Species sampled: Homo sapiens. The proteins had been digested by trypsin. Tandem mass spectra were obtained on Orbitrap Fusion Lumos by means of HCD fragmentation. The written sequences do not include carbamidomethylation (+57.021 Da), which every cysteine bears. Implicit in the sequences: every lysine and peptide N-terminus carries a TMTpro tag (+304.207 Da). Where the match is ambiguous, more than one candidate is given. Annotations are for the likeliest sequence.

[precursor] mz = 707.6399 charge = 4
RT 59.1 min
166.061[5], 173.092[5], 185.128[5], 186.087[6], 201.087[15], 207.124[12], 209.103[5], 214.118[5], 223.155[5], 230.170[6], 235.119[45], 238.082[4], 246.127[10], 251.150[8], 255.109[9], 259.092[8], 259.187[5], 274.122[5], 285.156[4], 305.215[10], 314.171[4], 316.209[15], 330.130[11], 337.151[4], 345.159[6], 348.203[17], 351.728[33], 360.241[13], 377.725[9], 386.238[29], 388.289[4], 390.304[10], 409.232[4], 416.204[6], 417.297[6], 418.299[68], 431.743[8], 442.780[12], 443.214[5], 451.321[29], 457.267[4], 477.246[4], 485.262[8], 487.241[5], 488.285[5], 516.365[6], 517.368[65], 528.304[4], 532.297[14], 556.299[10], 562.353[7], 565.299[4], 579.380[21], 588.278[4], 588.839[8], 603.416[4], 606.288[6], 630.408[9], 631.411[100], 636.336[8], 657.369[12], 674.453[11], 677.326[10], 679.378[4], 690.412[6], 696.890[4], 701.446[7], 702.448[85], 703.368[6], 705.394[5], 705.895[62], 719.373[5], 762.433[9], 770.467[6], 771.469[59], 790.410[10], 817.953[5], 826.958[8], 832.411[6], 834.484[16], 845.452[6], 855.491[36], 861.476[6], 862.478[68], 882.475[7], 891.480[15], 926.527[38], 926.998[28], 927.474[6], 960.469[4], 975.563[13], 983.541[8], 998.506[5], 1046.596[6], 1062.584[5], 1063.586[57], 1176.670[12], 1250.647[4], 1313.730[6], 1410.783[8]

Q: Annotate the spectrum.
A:
  451.321 y1 +K
  579.380 y2 +Q
  855.491 y4 +FE
  926.527 y5 +A
  1063.586 y6 +H
  532.297 y6^2
  1176.670 y7 +I
  588.839 y7^2
  1313.730 y8 +H
  657.369 y8^2
  1410.783 y9 +P
  705.895 y9^2
  762.433 y10^2 +L
  826.958 y11^2 +E
  891.480 y12^2 +E
  926.998 y13^2 +A
  983.541 y14^2 +L
  418.299 b1 +L
  517.368 b2 +V
  631.411 b3 +N
  702.448 b4 +A
  862.478 b5 +C
  975.563 b6 +L
  1046.596 b7 +A
  562.353 y2-17
  690.412 y3-18
  696.890 y9-18^2
  817.953 y11-18^2
  882.475 y12-18^2
  845.452 b5-17
  390.304 a1
  603.416 a3
  674.453 a4
  834.484 a5
  173.092 int AE-28
  185.128 int LA
  186.087 int NA
  201.087 int AE
  207.124 int PH-28
  209.103 int HA
  214.118 int VN
  223.155 int HI-28
  235.119 int PH
  246.127 int CL-28
  251.150 int HI
  259.092 int EE
  274.122 int CL
  285.156 int VNA
  314.171 int LAE
  330.130 int AEE
  345.159 int ACL
  348.203 int LPH
  443.214 int LAEE
  477.246 int ELPH
  485.262 int PHIH
  556.299 int PHIHA
  703.368 int PHIHAF
  305.215 tag ion

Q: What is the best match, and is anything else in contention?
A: LVNACLAEELPHIHAFEQK - high

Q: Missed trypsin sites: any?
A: None present.

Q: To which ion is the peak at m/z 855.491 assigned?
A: Ion: y4. m/z: 855.491. Corresponds to the last 4 residues (FEQK), charge 1+.

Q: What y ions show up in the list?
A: y1, y2, y4, y5, y6, y7, y8, y9, y10, y11, y12, y13 and y14.